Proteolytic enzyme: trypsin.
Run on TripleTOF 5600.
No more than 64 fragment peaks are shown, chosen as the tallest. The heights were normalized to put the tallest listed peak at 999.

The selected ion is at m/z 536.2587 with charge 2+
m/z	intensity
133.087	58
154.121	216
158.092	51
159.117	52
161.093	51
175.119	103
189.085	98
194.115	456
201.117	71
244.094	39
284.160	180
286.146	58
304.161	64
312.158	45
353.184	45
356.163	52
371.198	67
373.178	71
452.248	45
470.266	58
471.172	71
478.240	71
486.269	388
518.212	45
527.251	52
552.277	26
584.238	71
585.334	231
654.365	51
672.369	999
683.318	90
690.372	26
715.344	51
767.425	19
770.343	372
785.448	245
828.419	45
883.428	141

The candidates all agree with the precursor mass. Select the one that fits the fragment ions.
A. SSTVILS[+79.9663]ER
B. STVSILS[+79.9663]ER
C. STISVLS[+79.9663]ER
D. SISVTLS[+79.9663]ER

Which one? C, STISVLS[+79.9663]ER. Ion types: b and y; matched: 3 for A, 5 for B, 7 for C and 3 for D.

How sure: 99%
Peak labels:
175.119: y1
304.161: y2
584.238: y4
683.318: y5
770.343: y6
883.428: y7
189.085: b2
158.092: y1-NH3
373.178: y3-H3PO4
486.269: y4-H3PO4
585.334: y5-H3PO4
672.369: y6-H3PO4
785.448: y7-H3PO4
284.160: b3-H2O
470.266: b5-H2O
161.093: a2
527.251: precursor-H2O²⁺